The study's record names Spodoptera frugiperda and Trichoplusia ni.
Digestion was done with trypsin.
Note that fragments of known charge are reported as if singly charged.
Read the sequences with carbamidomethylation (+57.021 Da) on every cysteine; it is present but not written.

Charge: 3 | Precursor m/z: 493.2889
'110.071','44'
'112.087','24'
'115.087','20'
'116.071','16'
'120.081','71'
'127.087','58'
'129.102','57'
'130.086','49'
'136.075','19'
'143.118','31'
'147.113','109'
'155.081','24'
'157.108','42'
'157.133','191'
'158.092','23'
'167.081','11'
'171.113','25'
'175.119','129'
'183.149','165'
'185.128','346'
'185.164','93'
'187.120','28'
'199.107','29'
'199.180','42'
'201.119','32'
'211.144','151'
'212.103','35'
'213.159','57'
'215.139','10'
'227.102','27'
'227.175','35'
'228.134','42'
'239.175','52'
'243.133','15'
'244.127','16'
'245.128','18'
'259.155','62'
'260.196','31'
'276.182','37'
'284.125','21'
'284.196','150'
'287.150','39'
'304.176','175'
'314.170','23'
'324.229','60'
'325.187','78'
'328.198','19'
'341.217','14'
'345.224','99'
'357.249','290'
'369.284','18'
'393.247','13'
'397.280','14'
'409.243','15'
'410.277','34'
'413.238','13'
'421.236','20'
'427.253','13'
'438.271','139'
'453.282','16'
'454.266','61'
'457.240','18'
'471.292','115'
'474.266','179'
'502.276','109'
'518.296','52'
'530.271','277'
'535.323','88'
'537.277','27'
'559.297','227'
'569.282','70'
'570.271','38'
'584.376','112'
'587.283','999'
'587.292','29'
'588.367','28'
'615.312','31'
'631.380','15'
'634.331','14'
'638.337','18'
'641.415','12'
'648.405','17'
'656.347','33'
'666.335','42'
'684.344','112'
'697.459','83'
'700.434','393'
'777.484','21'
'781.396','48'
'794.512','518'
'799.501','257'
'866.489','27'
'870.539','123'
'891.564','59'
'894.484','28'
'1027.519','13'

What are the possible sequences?
- RFPEGPPLLNPIK (99%)

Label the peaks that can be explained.
112.087 = imm. R-NH3; 120.081 = imm. F; 129.102 = y1-H2O; 130.086 = y1-NH3; 147.113 = y1; 201.119 = b3(2+); 260.196 = y2; 276.182 = a2; 284.125 = internal-PEG; 287.150 = b2-NH3; 304.176 = b2; 324.229 = internal-PLL; 325.187 = internal-LNP; 341.217 = internal-LLN; 357.249 = y3; 438.271 = internal-PLLN; 453.282 = y4-H2O; 454.266 = y4-NH3; 471.292 = y4; 502.276 = a4; 530.271 = b4; 535.323 = internal-PPLLN; 559.297 = a5; 569.282 = b5-H2O; 570.271 = b5-NH3; 584.376 = y5; 587.292 = b5; 648.405 = internal-PLLNPI; 656.347 = a6; 666.335 = b6-H2O; 684.344 = b6; 697.459 = y6; 777.484 = y7-NH3; 781.396 = b7; 794.512 = y7; 866.489 = a8; 891.564 = y8; 894.484 = b8

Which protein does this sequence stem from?
Exosome RNA helicase MTR4 (LOC126911517, A0A2H1V9T2, Spodoptera frugiperda), residues 757 to 769.

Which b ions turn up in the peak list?
b2, b3, b4, b5, b6, b7 and b8.

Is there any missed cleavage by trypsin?
Cleavage was missed after R1, for a total of 1.

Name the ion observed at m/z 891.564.
m/z 891.564 represents y8, namely the last 8 residues (PPLLNPIK), charge 1+.